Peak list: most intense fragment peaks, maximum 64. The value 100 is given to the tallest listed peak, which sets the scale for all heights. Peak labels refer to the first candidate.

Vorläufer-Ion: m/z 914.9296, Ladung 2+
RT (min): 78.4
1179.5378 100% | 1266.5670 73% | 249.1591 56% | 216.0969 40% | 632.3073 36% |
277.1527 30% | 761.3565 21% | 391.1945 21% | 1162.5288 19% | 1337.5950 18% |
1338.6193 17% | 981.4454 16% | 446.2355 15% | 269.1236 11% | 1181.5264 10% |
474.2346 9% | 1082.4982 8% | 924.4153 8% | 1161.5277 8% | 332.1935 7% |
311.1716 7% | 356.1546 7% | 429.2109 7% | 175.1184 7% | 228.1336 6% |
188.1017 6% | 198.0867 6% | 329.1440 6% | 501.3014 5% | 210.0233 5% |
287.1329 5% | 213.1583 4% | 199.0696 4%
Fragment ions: 188.1017 -> int(NT-CO), 198.0867 -> int(NT-H2O), 216.0969 -> int(NT), 228.1336 -> int(LN), 249.1591 -> a2, 269.1236 -> int(NTA-H2O), 277.1527 -> b2, 287.1329 -> int(NTA), 332.1935 -> y3, 391.1945 -> b3, 429.2109 -> y4-NH3, 446.2355 -> y4, 474.2346 -> b4-H2O, 632.3073 -> y5, 761.3565 -> y6, 924.4153 -> y7, 981.4454 -> y8, 1082.4982 -> y9, 1161.5277 -> y10-H2O, 1162.5288 -> y10-NH3, 1179.5378 -> y10, 1266.5670 -> y11, 1337.5950 -> y12
Rank 1: YLNTASPTGYEWNGQK
Conf.: firm
Lower-ranked matches: none
Formula: C82H117N21O27 | Mass error: +1.0 ppm | Bonds covered: 12 of 15

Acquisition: The protease used was trypsin. The instrument was Q Exactive.